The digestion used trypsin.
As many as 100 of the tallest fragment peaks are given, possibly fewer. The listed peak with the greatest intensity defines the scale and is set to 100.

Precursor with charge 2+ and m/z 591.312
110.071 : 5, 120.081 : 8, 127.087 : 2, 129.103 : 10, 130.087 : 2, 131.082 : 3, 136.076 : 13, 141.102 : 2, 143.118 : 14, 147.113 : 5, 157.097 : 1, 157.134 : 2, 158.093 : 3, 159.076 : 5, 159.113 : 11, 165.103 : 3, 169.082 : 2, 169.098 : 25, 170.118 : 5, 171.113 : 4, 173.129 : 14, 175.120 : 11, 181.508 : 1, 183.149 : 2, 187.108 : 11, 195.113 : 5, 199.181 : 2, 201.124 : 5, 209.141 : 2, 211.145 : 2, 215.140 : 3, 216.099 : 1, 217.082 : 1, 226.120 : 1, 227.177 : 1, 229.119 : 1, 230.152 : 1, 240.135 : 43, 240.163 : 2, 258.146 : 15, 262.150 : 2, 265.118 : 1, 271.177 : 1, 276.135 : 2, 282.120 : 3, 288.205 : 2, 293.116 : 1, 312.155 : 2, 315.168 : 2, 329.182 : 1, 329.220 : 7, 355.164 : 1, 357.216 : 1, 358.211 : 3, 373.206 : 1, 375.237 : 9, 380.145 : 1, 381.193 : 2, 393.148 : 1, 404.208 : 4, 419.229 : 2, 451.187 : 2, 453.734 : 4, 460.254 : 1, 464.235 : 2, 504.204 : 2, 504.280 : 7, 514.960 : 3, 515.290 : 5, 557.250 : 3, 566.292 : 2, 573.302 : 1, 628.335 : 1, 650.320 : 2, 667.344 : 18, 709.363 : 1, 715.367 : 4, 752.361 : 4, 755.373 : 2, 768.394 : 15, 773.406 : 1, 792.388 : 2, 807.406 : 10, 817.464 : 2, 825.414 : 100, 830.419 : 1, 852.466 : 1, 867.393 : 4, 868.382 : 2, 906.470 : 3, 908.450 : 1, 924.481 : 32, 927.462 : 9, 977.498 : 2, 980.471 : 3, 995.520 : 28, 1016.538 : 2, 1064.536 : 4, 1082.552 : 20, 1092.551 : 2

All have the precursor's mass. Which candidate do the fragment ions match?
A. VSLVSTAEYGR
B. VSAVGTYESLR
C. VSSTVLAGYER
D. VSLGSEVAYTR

Best fit: B
In terms of matched b and y ions, the counts are 4 for A, 14 for B, 4 for C and 7 for D.

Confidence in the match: 0.99
Peaks accounted for:
129.103: int VG-28
131.082: int SA-28
136.076: immonium Y
143.118: int AV-28
157.097: int VG
158.093: y1-17
159.076: int SA
159.113: a2
169.098: b2-18
171.113: int AV
173.129: int SL-28
175.120: y1
187.108: b2
201.124: int SL
217.082: int ES
230.152: a3
240.135: b3-18
258.146: b3
265.118: int TY
271.177: y2-17
288.205: y2
293.116: int YE
315.168: int SAVG
329.182: int AVGT
329.220: a4
357.216: b4
358.211: y3-17
375.237: y3
380.145: int YES
404.208: y7-18^2
451.187: int GTYE
504.280: y4
515.290: b6
650.320: y5-17
667.344: y5
768.394: y6
807.406: y7-18
825.414: y7
906.470: y8-18
924.481: y8
995.520: y9
1064.536: y10-18
1082.552: y10